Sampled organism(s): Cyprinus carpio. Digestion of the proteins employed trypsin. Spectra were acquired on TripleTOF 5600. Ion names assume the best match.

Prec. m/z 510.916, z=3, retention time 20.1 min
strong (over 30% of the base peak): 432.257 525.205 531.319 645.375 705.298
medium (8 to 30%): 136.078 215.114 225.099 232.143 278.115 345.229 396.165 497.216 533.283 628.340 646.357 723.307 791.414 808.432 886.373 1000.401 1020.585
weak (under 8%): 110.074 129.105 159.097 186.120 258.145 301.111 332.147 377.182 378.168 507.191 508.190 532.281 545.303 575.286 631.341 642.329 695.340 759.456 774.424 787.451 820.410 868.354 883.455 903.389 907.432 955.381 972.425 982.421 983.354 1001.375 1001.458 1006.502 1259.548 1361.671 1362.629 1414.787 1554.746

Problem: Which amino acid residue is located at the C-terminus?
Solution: R, that is, arginine.

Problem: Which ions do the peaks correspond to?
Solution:
110.074 Imm-H
136.078 Imm-Y
215.114 y2-NH3
225.099 b2
232.143 y2
258.145 int. SIG
278.115 int. YN
345.229 y3
377.182 int. YNV
396.165 b4
432.257 y4
507.191 b5-H2O
525.205 b5
531.319 y5
575.286 int. PTYNV
628.340 y6-NH3
645.375 y6
705.298 b7-H2O
723.307 b7
791.414 y7-NH3
808.432 y7
868.354 b8-H2O
886.373 b8
972.425 a9
1000.401 b9

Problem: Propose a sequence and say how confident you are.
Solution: SHNGEPTYNVSIGR, probability 0.98

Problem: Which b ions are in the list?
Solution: b2, b4, b5, b7, b8 and b9.